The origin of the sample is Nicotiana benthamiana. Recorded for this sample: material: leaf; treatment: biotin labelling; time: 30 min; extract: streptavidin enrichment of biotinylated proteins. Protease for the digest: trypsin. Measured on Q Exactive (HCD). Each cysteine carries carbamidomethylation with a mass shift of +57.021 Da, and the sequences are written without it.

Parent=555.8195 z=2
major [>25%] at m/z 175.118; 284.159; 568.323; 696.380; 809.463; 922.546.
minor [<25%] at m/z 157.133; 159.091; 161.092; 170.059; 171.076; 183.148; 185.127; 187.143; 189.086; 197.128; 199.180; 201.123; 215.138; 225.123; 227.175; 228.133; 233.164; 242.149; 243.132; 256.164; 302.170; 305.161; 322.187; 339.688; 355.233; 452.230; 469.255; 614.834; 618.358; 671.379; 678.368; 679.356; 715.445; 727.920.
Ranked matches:
  STLIQVFFR	very strong, 99%
Modified residues: none
Chemical formula: C53H83N13O13
Calculated mass: 1109.6233 Da
Matched intensity: 83%
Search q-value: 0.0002
Matched peaks: a2 = 161.09, b2-H2O = 171.08, y1 = 175.12, int. TL-CO = 187.14, b2 = 189.09, int. TL-H2O = 197.13, int. LI-CO = 199.18, int. TL = 215.14, int. LI = 227.18, int. QV = 228.13, int. IQ = 242.15, b3-H2O = 284.16, b3 = 302.17, y2-NH3 = 305.16, y2 = 322.19, int. LIQ = 355.23, y3-NH3 = 452.23, y3 = 469.26, y4 = 568.32, y5-NH3 = 679.36, y5 = 696.38, y6 = 809.46, y7 = 922.55